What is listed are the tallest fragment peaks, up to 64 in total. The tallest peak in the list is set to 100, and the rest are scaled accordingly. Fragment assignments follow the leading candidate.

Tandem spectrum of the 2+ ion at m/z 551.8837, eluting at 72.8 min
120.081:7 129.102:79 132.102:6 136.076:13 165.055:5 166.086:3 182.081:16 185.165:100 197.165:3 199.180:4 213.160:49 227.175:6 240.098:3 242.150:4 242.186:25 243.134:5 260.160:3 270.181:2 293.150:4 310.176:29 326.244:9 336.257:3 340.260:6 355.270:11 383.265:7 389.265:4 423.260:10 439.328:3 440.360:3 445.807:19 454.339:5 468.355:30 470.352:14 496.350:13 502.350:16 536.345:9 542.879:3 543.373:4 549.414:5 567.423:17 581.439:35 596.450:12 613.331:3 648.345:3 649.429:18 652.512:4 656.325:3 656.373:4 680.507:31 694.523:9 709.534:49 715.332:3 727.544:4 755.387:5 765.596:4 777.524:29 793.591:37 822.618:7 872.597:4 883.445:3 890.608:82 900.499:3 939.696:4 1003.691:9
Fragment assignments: 182.081 y1 +Y | 310.176 y2 +K | 423.260 y3 +L | 536.345 y4 +L | 649.429 y5 +L | 777.524 y6 +K | 389.265 y6^2 | 890.608 y7 +L | 445.807 y7^2 | 1003.691 y8 +I | 502.350 y8^2 | 213.160 b2 +VI | 326.244 b3 +L | 454.339 b4 +K | 567.423 b5 +L | 680.507 b6 +L | 793.591 b7 +L | 293.150 y2-17 | 260.160 y4-17^2 | 549.414 b5-18 | 185.165 a2 | 652.512 a6 | 765.596 a7 | 542.879 parent-18^2 | 543.373 parent-17^2 | 199.180 int IL-28 | 227.175 int IL | 242.186 int LK | 340.260 int LLL | 355.270 int ILK | 468.355 int ILKL | 136.076 Imm-Y
Peptide call: VILKLLLKY
Est. probability: 99%
Modifications: none | Mass error: +0.3 ppm | Matched intensity: 66% | Backbone bonds with an ion: 8 of 8 | Taxon: Homo sapiens | Measured neutral mass: 1101.753 Da

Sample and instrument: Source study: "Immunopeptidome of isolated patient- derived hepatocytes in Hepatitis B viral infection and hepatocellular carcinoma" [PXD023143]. Material from Homo sapiens was analysed. Sample conditions: extract: HLA-I bound peptides (immunoprecipitation). Prep note: protease digestion skipped. Instrument: Orbitrap Fusion Lumos; fragmentation: HCD.